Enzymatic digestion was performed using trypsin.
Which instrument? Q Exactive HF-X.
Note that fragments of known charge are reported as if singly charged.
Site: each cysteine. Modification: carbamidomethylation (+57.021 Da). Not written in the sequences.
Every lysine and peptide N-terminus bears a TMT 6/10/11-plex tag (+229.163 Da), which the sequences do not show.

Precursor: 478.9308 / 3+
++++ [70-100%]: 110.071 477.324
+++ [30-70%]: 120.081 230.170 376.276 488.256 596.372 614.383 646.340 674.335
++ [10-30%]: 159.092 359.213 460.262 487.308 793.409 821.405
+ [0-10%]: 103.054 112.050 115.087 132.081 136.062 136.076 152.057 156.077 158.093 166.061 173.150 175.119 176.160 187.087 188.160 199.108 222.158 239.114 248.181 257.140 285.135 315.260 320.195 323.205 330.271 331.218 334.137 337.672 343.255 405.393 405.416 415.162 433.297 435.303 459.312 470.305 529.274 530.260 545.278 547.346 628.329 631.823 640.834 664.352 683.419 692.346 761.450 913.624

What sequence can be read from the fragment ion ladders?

At charge 3+, a precursor m/z of 478.9308 gives a neutral mass of 1433.771 Da.

y-ion ladder, read starting at the C-terminus, from H2O plus a proton (19.018):
y1 376.276: +357.258 = K(+229.16)
y2 477.324: +101.048 = T
y3 614.383: +137.059 = H
y4 761.450: +147.067 = F
From the last y ion to the whole peptide (MH+): 673.33 = an unresolved gap

b series, reading in from the N-terminus, initial value a proton (1.007):
b1 359.213: +358.206 = E with the terminal +229.16
b2 488.256: +129.043 = E
b3 674.335: +186.079 = W
b4 821.405: +147.070 = F
From the end of the b ladder to the whole peptide (MH+, less water): 595.36 = an unresolved gap

The peptide EEWFHTK is the match, with a theoretical mass of 1433.771 Da.

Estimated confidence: 0.99
Ion assignments:
110.071 → immonium H
120.081 → immonium F
159.092 → immonium W
230.170 → cleaved tag
239.114 → HT internal
257.140 → FH-28 internal
285.135 → FH internal
331.218 → a1
359.213 → b1
376.276 → y1
459.312 → y2-18
460.262 → a2
477.324 → y2
488.256 → b2
530.260 → b6^2
596.372 → y3-18
614.383 → y3
646.340 → a3
674.335 → b3
761.450 → y4
793.409 → a4
821.405 → b4